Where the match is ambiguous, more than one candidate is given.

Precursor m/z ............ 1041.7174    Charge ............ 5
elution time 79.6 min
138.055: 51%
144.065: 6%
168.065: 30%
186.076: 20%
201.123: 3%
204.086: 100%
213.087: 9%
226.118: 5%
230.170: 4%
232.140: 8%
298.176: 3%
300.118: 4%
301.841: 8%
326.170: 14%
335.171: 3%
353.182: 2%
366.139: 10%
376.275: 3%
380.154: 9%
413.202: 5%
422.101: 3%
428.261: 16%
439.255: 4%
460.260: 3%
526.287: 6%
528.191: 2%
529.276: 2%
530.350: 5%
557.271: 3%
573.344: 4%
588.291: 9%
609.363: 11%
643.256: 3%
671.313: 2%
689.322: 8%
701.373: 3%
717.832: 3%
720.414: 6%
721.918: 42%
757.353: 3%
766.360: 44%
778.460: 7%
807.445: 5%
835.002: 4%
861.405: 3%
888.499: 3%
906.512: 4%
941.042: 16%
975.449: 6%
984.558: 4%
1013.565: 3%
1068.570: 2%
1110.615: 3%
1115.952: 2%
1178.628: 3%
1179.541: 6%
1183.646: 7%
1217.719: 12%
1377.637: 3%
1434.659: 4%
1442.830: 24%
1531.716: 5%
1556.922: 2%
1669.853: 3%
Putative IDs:
1. (+229.16)-TELFSVNGTSLSPDILPQPTVAYRPGK(+229.16), glycosylated (about 1858 Da of glycan, composition uncertain), taking the precursor as the M+1 isotope peak | probable
Observed mass: 5203.551 Da
Annotation: [(376.275, "y1"), (530.350, "y3"), (1217.719, "y9"), (609.363, "y9^2"), (1442.830, "y11"), (721.918, "y11^2"), (778.460, "y12^2"), (835.002, "y13^2"), (941.042, "y15^2"), (984.558, "y16^2"), (460.260, "b2"), (573.344, "b3"), (720.414, "b4"), (807.445, "b5"), (906.512, "b6"), (1178.628, "b9"), (888.499, "b6-H2O"), (138.055, "HexNAc fragment oxonium"), (144.065, "HexNAc fragment oxonium"), (168.065, "HexNAc-2H2O oxonium"), (186.076, "HexNAc-H2O oxonium"), (204.086, "HexNAc oxonium"), (366.139, "HexHexNAc oxonium"), (528.191, "Hex2HexNAc oxonium"), (1115.952, "Y0^3"), (1183.646, "Y1^3"), (201.123, "int(SL)"), (213.087, "int(PD)"), (226.118, "int(PQ)"), (298.176, "int(LSP)"), (300.118, "int(SPD)"), (326.170, "int(PDI)"), (413.202, "int(LSPD)"), (439.255, "int(PDIL)"), (230.170, "whole tag")]

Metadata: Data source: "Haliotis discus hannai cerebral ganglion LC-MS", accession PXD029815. Material from Haliotis discus hannai was analysed. Sample details: run type: fraction series; material: cerebral ganglion; time of day: 00:00 (group D) and 12:00 (group L) mixed in TMT set. Digested with trypsin. The mass spectrometer used was LTQ FT, with HCD as the fragmentation method.